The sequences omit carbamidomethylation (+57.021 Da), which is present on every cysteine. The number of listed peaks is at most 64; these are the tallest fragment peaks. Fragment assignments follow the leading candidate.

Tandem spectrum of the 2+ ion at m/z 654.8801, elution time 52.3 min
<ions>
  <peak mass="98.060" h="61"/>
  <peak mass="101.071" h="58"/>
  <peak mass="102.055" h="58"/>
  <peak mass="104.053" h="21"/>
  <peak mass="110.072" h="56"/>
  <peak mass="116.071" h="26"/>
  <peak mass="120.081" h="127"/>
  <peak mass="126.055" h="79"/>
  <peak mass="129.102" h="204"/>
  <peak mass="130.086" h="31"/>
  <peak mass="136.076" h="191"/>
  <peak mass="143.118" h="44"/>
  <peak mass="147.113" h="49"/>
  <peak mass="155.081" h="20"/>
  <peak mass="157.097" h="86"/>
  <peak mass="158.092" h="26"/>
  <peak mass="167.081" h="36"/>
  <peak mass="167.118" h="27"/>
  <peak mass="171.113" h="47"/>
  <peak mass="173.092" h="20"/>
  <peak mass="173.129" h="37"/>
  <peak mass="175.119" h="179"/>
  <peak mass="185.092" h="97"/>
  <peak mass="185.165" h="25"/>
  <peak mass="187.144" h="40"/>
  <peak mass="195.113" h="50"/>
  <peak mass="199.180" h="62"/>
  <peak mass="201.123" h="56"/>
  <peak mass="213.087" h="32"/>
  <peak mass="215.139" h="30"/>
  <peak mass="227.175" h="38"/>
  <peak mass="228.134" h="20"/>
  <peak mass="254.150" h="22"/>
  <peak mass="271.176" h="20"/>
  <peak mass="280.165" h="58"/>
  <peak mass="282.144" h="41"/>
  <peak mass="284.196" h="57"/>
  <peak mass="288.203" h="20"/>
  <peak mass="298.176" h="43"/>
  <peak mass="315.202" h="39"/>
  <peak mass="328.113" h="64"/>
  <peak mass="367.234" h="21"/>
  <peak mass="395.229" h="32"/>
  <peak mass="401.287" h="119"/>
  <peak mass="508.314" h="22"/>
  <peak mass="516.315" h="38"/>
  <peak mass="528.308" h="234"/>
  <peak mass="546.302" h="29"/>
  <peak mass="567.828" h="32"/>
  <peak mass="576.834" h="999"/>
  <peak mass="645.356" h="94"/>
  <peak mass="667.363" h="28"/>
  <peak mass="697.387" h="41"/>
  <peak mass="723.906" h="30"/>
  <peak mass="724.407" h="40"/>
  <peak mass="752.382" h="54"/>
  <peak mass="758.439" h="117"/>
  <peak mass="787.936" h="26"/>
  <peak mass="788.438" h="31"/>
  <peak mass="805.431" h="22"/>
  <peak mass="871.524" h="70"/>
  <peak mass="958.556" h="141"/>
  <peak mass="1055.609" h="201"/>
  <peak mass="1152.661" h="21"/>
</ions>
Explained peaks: 102.06 imm(E), 129.10 a(2), 157.10 b(2), 158.09 y(1)-NH3, 167.08 int(PS-H2O), 167.12 int(PP-CO), 173.13 int(SL-CO), 175.12 y(1), 185.09 int(PS), 195.11 int(PP), 199.18 int(LI-CO), 201.12 int(SL), 227.18 int(LI), 254.15 b(3), 271.18 y(2)-NH3, 280.17 int(PSL-H2O), 282.14 int(PPS), 288.20 y(2), 298.18 int(PSL), 395.23 int(PPSL), 401.29 y(3), 508.31 int(PPSLI), 516.32 y(4), 528.31 y(9)^2+, 567.83 y(10)-H2O^2+, 576.83 y(10)^2+, 645.36 y(5), 758.44 y(6), 871.52 y(7), 958.56 y(8), 1055.61 y(9), 1152.66 y(10)
First choice: GVPPSLIEDILR - secure, 99%
Molecular formula: C59H101N15O18
Calculated mass: 1307.7449 Da
Error: +0.6 ppm
Intensity explained: 69%
Bonds covered: 10 of 11
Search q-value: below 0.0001
Measured neutral mass: 1307.746 Da
Stretches of unproven order: G1-V2

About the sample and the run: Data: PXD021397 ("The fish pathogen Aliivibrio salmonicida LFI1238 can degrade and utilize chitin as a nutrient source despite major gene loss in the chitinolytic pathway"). This one is from Aliivibrio salmonicida LFI1238. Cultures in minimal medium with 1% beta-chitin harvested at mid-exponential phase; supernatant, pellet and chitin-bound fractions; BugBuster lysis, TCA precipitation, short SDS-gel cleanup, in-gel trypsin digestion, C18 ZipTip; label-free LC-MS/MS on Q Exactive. Recorded for this sample: strain: LFI1238; medium: minimal medium with 1% beta-chitin as sole carbon source; time: mid-exponential phase. Enzyme: trypsin. The fragmentation method was HCD, and the measurements were made on Q Exactive.